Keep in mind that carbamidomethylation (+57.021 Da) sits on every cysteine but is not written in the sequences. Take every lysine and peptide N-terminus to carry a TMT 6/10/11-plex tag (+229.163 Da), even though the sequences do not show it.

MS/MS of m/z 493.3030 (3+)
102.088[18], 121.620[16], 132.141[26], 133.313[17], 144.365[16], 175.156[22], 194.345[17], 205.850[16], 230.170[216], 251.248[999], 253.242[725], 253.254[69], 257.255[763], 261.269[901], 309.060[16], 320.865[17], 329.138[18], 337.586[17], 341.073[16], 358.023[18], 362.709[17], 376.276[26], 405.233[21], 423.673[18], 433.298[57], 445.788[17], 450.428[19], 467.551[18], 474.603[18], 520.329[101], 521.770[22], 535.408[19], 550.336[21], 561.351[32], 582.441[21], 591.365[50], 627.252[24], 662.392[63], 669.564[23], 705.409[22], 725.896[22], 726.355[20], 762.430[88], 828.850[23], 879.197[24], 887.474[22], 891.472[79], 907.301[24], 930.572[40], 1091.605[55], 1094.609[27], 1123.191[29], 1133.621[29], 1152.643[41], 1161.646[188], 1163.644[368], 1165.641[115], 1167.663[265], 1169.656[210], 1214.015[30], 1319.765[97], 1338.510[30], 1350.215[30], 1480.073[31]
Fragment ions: {"376.276": "y1+", "433.298": "y2+", "520.329": "y3+", "591.365": "y4+", "705.409": "y5+", "762.430": "y6+", "891.472": "y7+", "230.170": "tag ion"}
Match: KEGNASGK (prob. 90%)
Modified residues: only the fixed ones
Chemical formula: C55[13C]12H115N14[15N]3O19
Error: +0.2 ppm
Source protein: Elongation factor 1-alpha (EF1-alpha, Q6BD10)
Residues: 219-226
Taxon: Mytilus galloprovincialis
Order not fixed by the main ion series: none

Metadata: The sample material stems from Mytilus galloprovincialis. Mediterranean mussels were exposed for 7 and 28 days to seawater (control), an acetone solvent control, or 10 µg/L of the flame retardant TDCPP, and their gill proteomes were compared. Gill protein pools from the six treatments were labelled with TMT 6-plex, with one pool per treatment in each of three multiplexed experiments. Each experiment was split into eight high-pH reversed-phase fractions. Recorded for this sample: run type: fraction series; material: gills; mixed conditions: control, solvent control (acetone) and TDCPP 10 µg/L at 7 and 28 days; extract: high pH reversed-phase peptide fraction; fraction: fraction 5. Digestion enzyme: trypsin. Acquisition instrument: LTQ Orbitrap Elite.